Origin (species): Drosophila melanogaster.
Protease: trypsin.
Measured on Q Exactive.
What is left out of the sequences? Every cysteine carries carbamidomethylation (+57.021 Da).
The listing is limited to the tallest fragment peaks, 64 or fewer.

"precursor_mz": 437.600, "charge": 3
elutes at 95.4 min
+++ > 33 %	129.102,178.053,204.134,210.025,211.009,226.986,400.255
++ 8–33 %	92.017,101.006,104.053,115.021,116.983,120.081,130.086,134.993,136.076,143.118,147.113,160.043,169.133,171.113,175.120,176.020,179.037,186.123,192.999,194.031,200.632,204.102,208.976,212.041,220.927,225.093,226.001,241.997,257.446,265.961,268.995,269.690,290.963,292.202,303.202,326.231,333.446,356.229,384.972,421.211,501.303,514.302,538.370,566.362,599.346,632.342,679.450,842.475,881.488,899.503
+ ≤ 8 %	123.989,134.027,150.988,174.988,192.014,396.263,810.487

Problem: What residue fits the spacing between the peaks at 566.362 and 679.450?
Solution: The residue matching the gap of 113.088 is leucine or isoleucine (L/I), residue mass 113.084.

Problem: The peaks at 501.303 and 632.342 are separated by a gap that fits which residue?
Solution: Gap of 131.039 observed, consistent with residue mass 131.040 for methionine (M).

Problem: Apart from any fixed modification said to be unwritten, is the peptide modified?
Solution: No modifications to list.

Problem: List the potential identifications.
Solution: IGLKGPLMTPVGK - 99%

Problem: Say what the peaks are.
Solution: imm. M 104.053, y1-H2O 129.102, y1-NH3 130.086, a2 143.118, y1 147.113, b2 171.113, y2-H2O 186.123, y4^2 200.632, y2 204.134, y3 303.202, internal GLKG 356.229, internal LKGP 396.263, y4 400.255, y5 501.303, y10^2 514.302, a6 538.370, b6 566.362, y6 632.342, b7 679.450, b8 810.487, y8 842.475, y9-H2O 881.488, y9 899.503

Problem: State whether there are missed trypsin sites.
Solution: 1 found, after K4.

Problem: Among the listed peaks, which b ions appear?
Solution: b2, b6, b7 and b8.

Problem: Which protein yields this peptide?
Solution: Probable isocitrate dehydrogenase [NAD] subunit alpha, mitochondrial (Idh3a, Q9VWH4), residues 109 to 121.